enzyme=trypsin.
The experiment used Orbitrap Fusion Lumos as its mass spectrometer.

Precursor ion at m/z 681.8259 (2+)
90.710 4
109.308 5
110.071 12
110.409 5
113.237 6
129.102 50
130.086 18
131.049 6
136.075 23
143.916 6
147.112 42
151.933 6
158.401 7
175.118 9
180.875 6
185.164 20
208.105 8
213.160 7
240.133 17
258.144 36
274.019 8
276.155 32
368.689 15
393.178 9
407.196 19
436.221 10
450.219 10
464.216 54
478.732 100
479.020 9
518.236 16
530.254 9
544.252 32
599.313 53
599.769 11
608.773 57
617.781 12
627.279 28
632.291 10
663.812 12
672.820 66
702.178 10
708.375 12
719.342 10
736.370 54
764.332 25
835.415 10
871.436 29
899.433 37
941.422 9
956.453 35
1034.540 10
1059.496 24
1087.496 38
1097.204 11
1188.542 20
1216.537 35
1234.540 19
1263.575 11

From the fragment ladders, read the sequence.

Precursor neutral mass is 1361.637 Da (m/z 681.8259, charge state 2+).

The y ions, taken from the C-terminus, build up from water plus a proton (19.018):
y1 147.112: +128.094 = K
y2 276.155: +129.043 = E
y3 407.196: +131.041 = M
y4 464.216: +57.020 = G
y5 627.279: +163.063 = Y
y6 764.332: +137.053 = H
y? 1263.575: +499.243 = a gap (residues unknown)
Delta (MH+ - last y): 99.07 = V

b series read N-terminus first; origin at a proton (1.007):
b2 213.160: +212.153 = possibly L/I + V
b? 599.313: +386.153 = a gap (residues unknown)
b? 736.370: +137.057 = H
b? 899.433: +163.063 = Y
b? 956.453: +57.020 = G
b? 1087.496: +131.043 = M
b? 1216.537: +129.041 = E
Going from the last b ion to the whole peptide (MH+ minus water): 128.10 = K

Given the precursor mass, the b ion at 213.160 and the y ion at 1263.575 break bonds that are 113.08 apart: L/I

That gives VL[gap 386.153]HYGMEK; these steps do not settle the rest. Each L may be isoleucine.

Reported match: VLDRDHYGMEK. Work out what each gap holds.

386.153 = DRD (calculated 386.155)
Its calculated mass is 1361.640 Da, and the precursor gives 1361.637.

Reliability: confident
Fragment matches:
imm. H 110.071
y1-H2O 129.102
y1-NH3 130.086
imm. Y 136.075
y1 147.112
a2 185.164
b2 213.160
y2-H2O 258.144
y2 276.155
b6(2+) 368.689
y3 407.196
b7(2+) 450.219
y4 464.216
b8(2+) 478.732
y8(2+) 518.236
b9(2+) 544.252
b5 599.313
b10-H2O(2+) 599.769
b10(2+) 608.773
y5 627.279
y10(2+) 632.291
precursor-H2O(2+) 672.820
a6 708.375
b6-NH3 719.342
b6 736.370
y6 764.332
a7 871.436
b7 899.433
b8 956.453
a9 1059.496
b9 1087.496
a10 1188.542
b10 1216.537
y10 1263.575